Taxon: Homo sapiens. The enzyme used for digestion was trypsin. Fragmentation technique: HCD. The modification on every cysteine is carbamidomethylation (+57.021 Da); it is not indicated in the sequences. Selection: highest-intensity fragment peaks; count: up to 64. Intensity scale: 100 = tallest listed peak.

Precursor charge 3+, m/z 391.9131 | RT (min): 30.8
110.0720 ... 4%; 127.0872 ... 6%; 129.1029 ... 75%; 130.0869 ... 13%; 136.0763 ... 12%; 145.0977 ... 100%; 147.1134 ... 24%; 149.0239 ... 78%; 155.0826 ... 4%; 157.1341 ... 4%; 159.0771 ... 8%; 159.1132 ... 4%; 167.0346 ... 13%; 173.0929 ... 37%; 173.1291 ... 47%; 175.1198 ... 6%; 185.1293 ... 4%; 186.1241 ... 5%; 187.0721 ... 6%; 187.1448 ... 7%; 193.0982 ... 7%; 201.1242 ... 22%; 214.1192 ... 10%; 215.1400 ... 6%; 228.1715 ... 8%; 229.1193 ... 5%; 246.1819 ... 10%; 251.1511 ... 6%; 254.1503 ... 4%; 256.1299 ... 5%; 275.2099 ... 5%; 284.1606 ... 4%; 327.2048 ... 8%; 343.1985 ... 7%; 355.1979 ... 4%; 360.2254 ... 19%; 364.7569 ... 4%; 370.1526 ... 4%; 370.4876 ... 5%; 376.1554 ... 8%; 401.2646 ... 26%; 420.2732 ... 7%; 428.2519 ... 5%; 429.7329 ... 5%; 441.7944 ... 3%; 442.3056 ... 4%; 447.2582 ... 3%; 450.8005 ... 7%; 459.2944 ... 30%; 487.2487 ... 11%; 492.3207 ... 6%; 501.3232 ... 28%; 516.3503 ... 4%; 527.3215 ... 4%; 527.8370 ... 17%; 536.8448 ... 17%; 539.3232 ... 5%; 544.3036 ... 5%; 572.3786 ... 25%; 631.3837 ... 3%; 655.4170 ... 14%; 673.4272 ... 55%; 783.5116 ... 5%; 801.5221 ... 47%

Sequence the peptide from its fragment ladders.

The precursor sits at m/z 391.9131 with charge 3+, so the neutral mass is 1172.717 Da.

y-ion ladder, read starting at the C-terminus, from H2O plus a proton (19.018):
y1 147.1134: +128.0956 = K
y2 246.1819: +99.0685 = V
y3 360.2254: +114.0435 = N
y4 459.2944: +99.0690 = V
y5 572.3786: +113.0842 = L/I
y6 673.4272: +101.0486 = T
y7 801.5221: +128.0949 = K
Delta (MH+ - last y): 372.20 = an unassigned stretch

Sequence with mass gaps: [372.20]KTLVNVK. Read L as L or I.

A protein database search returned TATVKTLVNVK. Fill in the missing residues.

372.20 Da is TATV, whose residues add up to 372.201.
The whole peptide comes to 1172.713 Da, against 1172.717 measured.

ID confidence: almost certain
Identified fragments:
129.1029: y1-H2O
130.0869: y1-NH3
145.0977: a2
147.1134: y1
155.0826: b2-H2O
173.0929: b2
173.1291: int(TV-CO)
186.1241: int(VN-CO)
187.1448: int(TL-CO)
201.1242: int(TV)
214.1192: int(VN)
215.1400: int(TL)
228.1715: y2-H2O
246.1819: y2
256.1299: b3-H2O
327.2048: int(LVN)
343.1985: y3-NH3
355.1979: b4-H2O
360.2254: y3
401.2646: y7(2+)
428.2519: int(TLVN)
441.7944: y8-H2O(2+)
442.3056: int(VKTL)
450.8005: y8(2+)
459.2944: y4
492.3207: y9-H2O(2+)
501.3232: y9(2+)
527.8370: y10-H2O(2+)
536.8448: y10(2+)
572.3786: y5
655.4170: y6-H2O
673.4272: y6
783.5116: y7-H2O
801.5221: y7